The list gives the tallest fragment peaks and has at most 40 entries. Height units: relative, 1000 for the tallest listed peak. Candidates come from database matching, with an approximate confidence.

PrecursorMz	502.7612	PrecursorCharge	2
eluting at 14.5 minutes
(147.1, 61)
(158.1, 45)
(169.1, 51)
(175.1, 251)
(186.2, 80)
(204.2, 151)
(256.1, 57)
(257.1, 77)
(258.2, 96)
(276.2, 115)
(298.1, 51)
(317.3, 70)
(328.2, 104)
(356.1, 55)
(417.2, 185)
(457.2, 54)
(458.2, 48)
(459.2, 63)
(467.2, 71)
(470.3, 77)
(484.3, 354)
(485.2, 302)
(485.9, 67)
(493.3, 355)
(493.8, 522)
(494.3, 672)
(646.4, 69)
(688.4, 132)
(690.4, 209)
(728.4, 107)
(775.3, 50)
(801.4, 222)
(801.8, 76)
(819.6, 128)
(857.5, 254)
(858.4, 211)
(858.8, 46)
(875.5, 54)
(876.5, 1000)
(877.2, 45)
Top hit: KGEGGMQLGK (prob. 0.99)
Precursor mass error: -4.2 ppm | Matched intensity: 40% | Cleavages seen: 6 of 9 | Protein match: Coatomer subunit delta (AB1Y20_012025, A0AB34IPR6) | Position in protein: 232-241 | Taxon: Prymnesium parvum | Observed mass: 1003.508 Da
Ions assigned:
(147.1, 61) y1
(158.1, 45) a2
(169.1, 51) b2-NH3
(175.1, 251) unassigned
(186.2, 80) unassigned
(204.2, 151) y2
(256.1, 57) unassigned
(257.1, 77) unassigned
(258.2, 96) unassigned
(276.2, 115) unassigned
(298.1, 51) b3-NH3
(317.3, 70) y3
(328.2, 104) unassigned
(356.1, 55) unassigned
(417.2, 185) unassigned
(457.2, 54) unassigned
(458.2, 48) unassigned
(459.2, 63) unassigned
(467.2, 71) unassigned
(470.3, 77) unassigned
(484.3, 354) unassigned
(485.2, 302) unassigned
(485.9, 67) unassigned
(493.3, 355) unassigned
(493.8, 522) p-H2O 2+
(494.3, 672) unassigned
(646.4, 69) unassigned
(688.4, 132) b7
(690.4, 209) y7
(728.4, 107) unassigned
(775.3, 50) unassigned
(801.4, 222) b8
(801.8, 76) unassigned
(819.6, 128) y8
(857.5, 254) unassigned
(858.4, 211) unassigned
(858.8, 46) unassigned
(875.5, 54) unassigned
(876.5, 1000) y9
(877.2, 45) unassigned

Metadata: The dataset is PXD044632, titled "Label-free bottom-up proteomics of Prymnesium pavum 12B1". The origin of the sample is Prymnesium parvum. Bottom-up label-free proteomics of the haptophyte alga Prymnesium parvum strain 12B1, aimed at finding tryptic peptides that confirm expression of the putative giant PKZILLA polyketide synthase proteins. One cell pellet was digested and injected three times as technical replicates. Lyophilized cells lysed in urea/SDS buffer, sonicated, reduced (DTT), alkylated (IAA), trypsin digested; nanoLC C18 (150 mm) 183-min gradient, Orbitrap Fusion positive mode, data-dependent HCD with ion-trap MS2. The peptides come from proteins digested with trypsin. For these measurements the instrument was Orbitrap Fusion and fragmentation was done by CID. MS2 resolution: low (0.5 m/z tolerance).